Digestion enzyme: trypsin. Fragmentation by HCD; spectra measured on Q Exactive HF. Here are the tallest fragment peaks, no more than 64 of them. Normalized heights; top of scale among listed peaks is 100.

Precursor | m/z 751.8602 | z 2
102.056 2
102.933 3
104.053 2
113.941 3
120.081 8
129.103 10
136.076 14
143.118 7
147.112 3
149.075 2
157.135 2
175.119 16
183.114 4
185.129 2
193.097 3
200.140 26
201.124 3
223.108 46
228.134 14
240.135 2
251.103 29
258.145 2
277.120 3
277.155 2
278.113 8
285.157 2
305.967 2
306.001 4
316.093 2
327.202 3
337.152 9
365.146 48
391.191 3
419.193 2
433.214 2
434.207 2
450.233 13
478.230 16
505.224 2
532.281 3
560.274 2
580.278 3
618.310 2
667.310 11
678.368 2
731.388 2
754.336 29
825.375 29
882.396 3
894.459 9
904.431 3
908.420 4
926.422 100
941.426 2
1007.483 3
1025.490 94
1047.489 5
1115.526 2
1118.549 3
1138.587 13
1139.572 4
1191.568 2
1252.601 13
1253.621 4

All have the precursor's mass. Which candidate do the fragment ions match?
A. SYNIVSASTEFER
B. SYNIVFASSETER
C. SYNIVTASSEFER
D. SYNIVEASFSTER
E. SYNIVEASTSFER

Which one? C, SYNIVTASSEFER. The matched b and y ions number 9 for A, 8 for B, 11 for C, 8 for D and 8 for E.

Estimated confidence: 0.99
Interpreted peaks:
102.06  Imm-E
120.08  Imm-F
136.08  Imm-Y
175.12  y1
183.11  int VT-H2O
200.14  int NI-CO
201.12  int VT
223.11  a2
228.13  int NI
251.10  b2
277.12  int EF
278.11  int YN
327.20  int NIV
337.15  a3
365.15  b3
434.21  y3-NH3
450.23  a4
478.23  b4
560.27  b5-NH3
580.28  y4
667.31  y5
754.34  y6
825.38  y7
908.42  y8-H2O
926.42  y8
1007.48  y9-H2O
1025.49  y9
1138.59  y10